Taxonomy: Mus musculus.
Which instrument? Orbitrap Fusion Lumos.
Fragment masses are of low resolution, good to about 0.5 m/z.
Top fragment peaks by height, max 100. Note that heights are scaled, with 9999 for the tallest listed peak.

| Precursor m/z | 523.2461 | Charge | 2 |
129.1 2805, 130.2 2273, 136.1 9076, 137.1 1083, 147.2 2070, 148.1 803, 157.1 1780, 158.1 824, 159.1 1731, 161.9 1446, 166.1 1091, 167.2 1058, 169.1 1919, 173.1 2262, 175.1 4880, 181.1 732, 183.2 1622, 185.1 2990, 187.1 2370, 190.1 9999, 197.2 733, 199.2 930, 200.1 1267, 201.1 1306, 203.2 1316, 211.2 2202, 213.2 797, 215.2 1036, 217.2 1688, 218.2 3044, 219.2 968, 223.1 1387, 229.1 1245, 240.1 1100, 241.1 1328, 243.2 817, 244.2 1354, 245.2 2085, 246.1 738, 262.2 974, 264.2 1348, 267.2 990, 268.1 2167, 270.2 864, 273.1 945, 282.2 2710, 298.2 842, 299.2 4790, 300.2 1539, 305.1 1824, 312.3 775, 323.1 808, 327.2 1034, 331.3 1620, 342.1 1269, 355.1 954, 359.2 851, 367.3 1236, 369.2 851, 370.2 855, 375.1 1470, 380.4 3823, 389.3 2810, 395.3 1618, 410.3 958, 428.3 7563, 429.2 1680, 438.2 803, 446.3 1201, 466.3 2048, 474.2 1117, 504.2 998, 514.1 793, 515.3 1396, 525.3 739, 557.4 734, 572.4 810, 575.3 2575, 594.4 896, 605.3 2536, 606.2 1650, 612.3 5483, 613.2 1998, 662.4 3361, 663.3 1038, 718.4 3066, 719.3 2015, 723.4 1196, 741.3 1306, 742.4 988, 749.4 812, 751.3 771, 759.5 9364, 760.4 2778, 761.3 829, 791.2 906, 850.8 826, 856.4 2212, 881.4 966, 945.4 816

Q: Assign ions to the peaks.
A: 129.1 is y(1)-18, 147.2 is y(1), 190.1 is b(1), 200.1 is y(2)-18, 201.1 is y(2)-17, 218.2 is y(2), 305.1 is b(2), 331.3 is y(3), 428.3 is y(4), 429.2 is y(4) 13C, 515.3 is y(5), 594.4 is y(6)-18, 612.3 is y(6), 613.2 is y(6) 13C, 723.4 is y(7)-18, 741.3 is y(7), 856.4 is y(8), 881.4 is b(8)-18

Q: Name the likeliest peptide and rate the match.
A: [+42.0106]-M[+15.9949]DEPSPLAK
Certainty: very strong, 99%

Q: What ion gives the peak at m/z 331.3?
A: The annotation at m/z 331.3 is y(3), which stands for the last 3 residues (LAK), charge 1+.

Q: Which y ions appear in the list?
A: y1, y2, y3, y4, y5, y6, y7 and y8.